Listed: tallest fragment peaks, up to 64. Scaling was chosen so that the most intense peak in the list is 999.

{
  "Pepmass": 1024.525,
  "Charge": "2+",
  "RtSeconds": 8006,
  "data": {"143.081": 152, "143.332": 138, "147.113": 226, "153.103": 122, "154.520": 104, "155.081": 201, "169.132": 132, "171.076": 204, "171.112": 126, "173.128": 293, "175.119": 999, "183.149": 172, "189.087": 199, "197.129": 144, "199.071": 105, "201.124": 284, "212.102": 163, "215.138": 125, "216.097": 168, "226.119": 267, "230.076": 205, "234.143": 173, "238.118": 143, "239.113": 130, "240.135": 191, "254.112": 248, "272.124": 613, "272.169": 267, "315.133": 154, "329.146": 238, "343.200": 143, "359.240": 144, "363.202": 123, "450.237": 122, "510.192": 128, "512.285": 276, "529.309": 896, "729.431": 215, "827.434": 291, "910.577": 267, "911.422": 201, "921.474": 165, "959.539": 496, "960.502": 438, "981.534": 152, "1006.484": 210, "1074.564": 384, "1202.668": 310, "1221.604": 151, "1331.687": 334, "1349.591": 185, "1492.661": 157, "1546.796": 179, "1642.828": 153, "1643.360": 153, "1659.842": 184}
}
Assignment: TSTVNDVEKDMVTVPGTVR - 99%
Monoisotopic mass: 2047.0256 Da
Bonds covered: 9 of 18
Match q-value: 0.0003
From protein: Uncharacterized protein (CHLRE_06g298500v5, A0A2K3DQR9)
Protein's organism: Chlamydomonas reinhardtii
Peptide ends: one end was not made by the enzyme
Order taken from the database: T1-S2, T3-V4, N5-V7, M11-V12, T13-V14, P15-V18
Fragment assignments:
m/z 155.081: int PG
m/z 169.132: int VP-CO
m/z 171.076: b2-H2O
m/z 173.128: int TV-CO
m/z 175.119: y1
m/z 189.087: b2
m/z 197.129: int VP
m/z 201.124: int TV
m/z 230.076: int ND
m/z 272.124: b3-H2O
m/z 329.146: int VND
m/z 512.285: y5-NH3
m/z 529.309: y5
m/z 729.431: y7
m/z 921.474: y17-H2O++
m/z 959.539: y9
m/z 1074.564: y10
m/z 1202.668: y11
m/z 1331.687: y12
m/z 1642.828: y15-NH3
m/z 1659.842: y15

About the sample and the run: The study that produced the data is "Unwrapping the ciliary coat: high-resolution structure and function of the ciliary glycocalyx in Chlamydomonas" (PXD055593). The sample was sourced from Chlamydomonas reinhardtii. Sample conditions: strain: M32; genotype: wild type; material: isolated cilia. Digestion was done with trypsin. Fragmentation: HCD; instrument: Q Exactive HF.